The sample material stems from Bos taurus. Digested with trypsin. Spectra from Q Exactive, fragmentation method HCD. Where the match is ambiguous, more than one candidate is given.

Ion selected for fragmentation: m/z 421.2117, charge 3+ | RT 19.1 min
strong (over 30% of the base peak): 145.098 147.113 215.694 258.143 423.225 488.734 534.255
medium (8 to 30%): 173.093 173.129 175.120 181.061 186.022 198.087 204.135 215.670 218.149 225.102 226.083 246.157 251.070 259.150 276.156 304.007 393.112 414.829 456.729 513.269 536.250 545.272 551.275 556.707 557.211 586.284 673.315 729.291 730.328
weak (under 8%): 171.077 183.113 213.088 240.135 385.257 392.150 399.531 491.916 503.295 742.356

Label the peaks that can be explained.
y1 = 147.113; y2 = 218.149; y4 = 503.295; y8²⁺ = 488.734; y9²⁺ = 545.272; b2 = 173.093; y8-CH4SO²⁺ = 456.729; a2 = 145.098

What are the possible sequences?
TALPNM(+15.99)DREAK
Certainty: 0.98